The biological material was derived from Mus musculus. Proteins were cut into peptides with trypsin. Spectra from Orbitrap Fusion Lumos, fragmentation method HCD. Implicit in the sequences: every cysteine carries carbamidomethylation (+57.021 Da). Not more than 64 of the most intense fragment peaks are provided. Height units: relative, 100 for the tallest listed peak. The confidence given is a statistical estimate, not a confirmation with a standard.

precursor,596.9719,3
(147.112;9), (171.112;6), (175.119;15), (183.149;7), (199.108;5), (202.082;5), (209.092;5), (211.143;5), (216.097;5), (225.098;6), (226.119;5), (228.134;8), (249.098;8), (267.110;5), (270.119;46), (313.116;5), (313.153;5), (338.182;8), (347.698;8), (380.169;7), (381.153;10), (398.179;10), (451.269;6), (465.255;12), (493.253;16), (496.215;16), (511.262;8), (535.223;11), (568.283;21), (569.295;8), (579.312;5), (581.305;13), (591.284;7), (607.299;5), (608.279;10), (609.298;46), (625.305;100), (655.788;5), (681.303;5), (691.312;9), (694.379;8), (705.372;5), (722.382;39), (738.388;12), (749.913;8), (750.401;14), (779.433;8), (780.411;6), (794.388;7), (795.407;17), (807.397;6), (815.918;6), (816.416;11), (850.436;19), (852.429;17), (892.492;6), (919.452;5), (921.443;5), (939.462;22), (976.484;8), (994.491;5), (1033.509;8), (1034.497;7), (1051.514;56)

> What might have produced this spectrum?
DGVSHLIQSGGLGGLQHN - high

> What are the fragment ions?
y2 = 270.119 | y3 = 398.179 | y4 = 511.262 | y5 = 568.283 | y6 = 625.305 | y6^2 = 313.153 | y7 = 738.388 | y8 = 795.407 | y9 = 852.429 | y10 = 939.462 | b5 = 496.215 | b6 = 609.298 | b7 = 722.382 | b8 = 850.436 | b10 = 994.491 | b11 = 1051.514 | y3-18 = 380.169 | y3-17 = 381.153 | y4-18 = 493.253 | y6-17 = 608.279 | y10-18 = 921.443 | b9-18 = 919.452 | b10-18 = 976.484 | b11-18 = 1033.509 | b11-17 = 1034.497 | a6 = 581.305 | int. GL = 171.112 | int. SGG = 202.082 | int. QS = 216.097 | int. SH = 225.098 | int. GGL = 228.134 | int. SHL = 338.182 | int. SHLI = 451.269